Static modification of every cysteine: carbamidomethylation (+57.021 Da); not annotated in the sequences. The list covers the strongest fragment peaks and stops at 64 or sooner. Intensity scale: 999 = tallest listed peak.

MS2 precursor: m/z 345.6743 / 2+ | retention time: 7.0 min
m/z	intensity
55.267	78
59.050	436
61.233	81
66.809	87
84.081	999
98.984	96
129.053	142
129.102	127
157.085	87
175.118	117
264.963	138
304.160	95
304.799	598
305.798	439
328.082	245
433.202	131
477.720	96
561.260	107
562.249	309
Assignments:
- y6, 562.25
- imm. K-NH3, 84.08
Assignment: KAASEAN
Estimated probability: 60%
Alternative assignments: -
Precursor neutral mass: 689.334 Da

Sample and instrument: Species in the dataset: Macaca mulatta and Rattus norvegicus. Experimental condition: material: dorsolateral prefrontal cortex; time: 19.5 years of age; age group: aged, low tau phosphorylation; extract: heat-stable fraction, total lysate (unenriched). Digestion was done with trypsin. Instrument used: Q Exactive.